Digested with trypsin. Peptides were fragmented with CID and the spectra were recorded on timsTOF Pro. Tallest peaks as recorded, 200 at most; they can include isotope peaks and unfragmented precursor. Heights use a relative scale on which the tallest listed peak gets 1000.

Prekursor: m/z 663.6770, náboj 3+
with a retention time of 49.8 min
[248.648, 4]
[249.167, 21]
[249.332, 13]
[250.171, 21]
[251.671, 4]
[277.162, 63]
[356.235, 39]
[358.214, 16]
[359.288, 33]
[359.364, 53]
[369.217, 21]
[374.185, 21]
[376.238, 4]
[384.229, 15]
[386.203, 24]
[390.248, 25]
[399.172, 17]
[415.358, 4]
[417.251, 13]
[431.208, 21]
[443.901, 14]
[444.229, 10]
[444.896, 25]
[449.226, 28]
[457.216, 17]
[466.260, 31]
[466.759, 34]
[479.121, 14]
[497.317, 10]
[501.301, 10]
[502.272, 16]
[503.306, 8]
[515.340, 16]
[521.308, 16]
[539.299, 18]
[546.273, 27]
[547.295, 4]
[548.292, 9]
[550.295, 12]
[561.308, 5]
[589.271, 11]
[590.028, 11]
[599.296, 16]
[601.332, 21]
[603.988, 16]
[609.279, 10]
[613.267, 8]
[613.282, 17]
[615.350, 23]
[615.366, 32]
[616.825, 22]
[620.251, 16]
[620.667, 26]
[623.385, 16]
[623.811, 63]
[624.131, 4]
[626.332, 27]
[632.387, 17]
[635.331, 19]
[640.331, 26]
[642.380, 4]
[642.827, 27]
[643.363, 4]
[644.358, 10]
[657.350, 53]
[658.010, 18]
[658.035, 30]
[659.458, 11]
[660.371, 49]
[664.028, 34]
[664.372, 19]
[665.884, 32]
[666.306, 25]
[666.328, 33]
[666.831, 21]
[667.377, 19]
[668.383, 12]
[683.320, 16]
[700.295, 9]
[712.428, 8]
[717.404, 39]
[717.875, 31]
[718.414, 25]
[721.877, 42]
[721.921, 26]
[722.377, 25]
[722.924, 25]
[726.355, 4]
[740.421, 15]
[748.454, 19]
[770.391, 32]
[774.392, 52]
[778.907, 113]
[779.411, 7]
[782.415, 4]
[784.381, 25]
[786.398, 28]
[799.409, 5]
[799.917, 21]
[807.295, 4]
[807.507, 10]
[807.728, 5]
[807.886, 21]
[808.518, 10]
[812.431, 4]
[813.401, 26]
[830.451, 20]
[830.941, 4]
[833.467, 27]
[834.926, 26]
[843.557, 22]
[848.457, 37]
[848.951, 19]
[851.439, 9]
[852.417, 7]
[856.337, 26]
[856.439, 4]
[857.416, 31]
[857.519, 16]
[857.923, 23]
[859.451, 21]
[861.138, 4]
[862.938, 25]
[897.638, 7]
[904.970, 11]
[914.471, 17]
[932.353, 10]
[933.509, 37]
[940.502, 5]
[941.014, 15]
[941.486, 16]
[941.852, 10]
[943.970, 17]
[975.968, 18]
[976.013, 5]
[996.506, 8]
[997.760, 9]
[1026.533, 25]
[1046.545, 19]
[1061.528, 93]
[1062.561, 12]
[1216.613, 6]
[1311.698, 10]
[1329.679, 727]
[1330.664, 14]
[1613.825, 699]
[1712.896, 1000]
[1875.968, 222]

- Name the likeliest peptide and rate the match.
  IYVGNLPWDVDSGRLER (99%)

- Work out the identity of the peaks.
  m/z 417.25: y(3)
m/z 717.40: y(6)
m/z 466.26: y(8)++
m/z 1046.55: y(9)
m/z 616.83: y(10)++
m/z 1329.68: y(11)
m/z 721.88: y(12)++
m/z 778.91: y(13)++
m/z 1613.83: y(14)
m/z 1712.90: y(15)
m/z 1875.97: y(16)
m/z 277.16: b(2)
m/z 547.30: b(5)
m/z 660.37: b(6)
m/z 914.47: y(8)-NH3
m/z 770.39: y(13)-NH3++
m/z 358.21: b(3)-H2O
m/z 642.38: b(6)-H2O
m/z 643.36: b(6)-NH3
m/z 740.42: b(7)-NH3
m/z 834.93: b(15)-NH3++
m/z 249.17: a(2)
m/z 632.39: a(6)
m/z 658.01: precursor-NH3+++
m/z 384.23: int(VGNL)
m/z 399.17: int(PWD)
m/z 613.27: int(PWDVD)
m/z 466.76: y(8)++ isotope
m/z 718.41: y(6) isotope
m/z 722.38: y(12)++ isotope
m/z 779.41: y(13)++ isotope

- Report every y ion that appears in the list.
  y3, y6, y8, y9, y10, y11, y12, y13, y14, y15 and y16.

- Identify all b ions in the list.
  b2, b5 and b6.

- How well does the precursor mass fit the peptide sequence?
  Since the calculated m/z is 663.6778, the error works out to -1.2 ppm.

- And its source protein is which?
  RNA-binding protein CP31B, chloroplastic (CP31B, Q9FGS0), residues 209 to 225; number of other genes with the same peptide: 2.